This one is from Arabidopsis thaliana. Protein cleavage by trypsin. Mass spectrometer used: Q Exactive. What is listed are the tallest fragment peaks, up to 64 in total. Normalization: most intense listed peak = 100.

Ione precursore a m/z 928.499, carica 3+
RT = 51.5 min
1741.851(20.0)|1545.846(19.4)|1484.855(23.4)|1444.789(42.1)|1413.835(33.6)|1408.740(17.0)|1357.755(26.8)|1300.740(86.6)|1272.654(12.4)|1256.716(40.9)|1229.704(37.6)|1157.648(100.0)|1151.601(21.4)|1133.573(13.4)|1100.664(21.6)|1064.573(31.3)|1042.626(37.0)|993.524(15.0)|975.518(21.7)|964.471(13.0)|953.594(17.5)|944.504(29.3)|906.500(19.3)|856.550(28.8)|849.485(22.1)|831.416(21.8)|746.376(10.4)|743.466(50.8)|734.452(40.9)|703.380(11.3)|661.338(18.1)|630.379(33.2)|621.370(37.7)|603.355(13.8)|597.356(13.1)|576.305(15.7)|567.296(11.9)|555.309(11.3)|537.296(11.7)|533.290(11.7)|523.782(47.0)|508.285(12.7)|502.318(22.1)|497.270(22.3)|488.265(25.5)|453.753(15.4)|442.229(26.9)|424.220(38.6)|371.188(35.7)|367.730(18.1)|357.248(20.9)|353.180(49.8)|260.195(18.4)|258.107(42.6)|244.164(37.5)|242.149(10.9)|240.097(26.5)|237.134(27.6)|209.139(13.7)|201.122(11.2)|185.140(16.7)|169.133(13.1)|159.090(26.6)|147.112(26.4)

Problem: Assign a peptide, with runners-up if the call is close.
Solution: HVIGTIIDGSASSTSTVDWLLQELLK (firm)

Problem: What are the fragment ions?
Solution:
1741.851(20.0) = b18|1545.846(19.4) = y13|1484.855(23.4) = ?|1444.789(42.1) = y12|1413.835(33.6) = ?|1408.740(17.0) = ?|1357.755(26.8) = y11|1300.740(86.6) = ?|1272.654(12.4) = ?|1256.716(40.9) = y10|1229.704(37.6) = ?|1157.648(100.0) = y9|1151.601(21.4) = b12|1133.573(13.4) = ?|1100.664(21.6) = ?|1064.573(31.3) = b11|1042.626(37.0) = y8|993.524(15.0) = b10|975.518(21.7) = b10-H2O|964.471(13.0) = b19 2+|953.594(17.5) = ?|944.504(29.3) = ?|906.500(19.3) = b9|856.550(28.8) = y7|849.485(22.1) = b8|831.416(21.8) = ?|746.376(10.4) = ?|743.466(50.8) = y6|734.452(40.9) = b7|703.380(11.3) = ?|661.338(18.1) = b14-H2O 2+|630.379(33.2) = y5|621.370(37.7) = b6|603.355(13.8) = b6-H2O|597.356(13.1) = ?|576.305(15.7) = b12 2+|567.296(11.9) = b12-H2O 2+|555.309(11.3) = ?|537.296(11.7) = ?|533.290(11.7) = ?|523.782(47.0) = b11-H2O 2+|508.285(12.7) = b5|502.318(22.1) = y4|497.270(22.3) = b10 2+|488.265(25.5) = b10-H2O 2+|453.753(15.4) = b9 2+|442.229(26.9) = ?|424.220(38.6) = ?|371.188(35.7) = int. LQE|367.730(18.1) = b7 2+|357.248(20.9) = ?|353.180(49.8) = int. LQE-H2O|260.195(18.4) = y2|258.107(42.6) = int. QE|244.164(37.5) = ?|242.149(10.9) = int. LQ|240.097(26.5) = int. QE-H2O|237.134(27.6) = b2|209.139(13.7) = a2|201.122(11.2) = int. TV|185.140(16.7) = ?|169.133(13.1) = ?|159.090(26.6) = imm W|147.112(26.4) = y1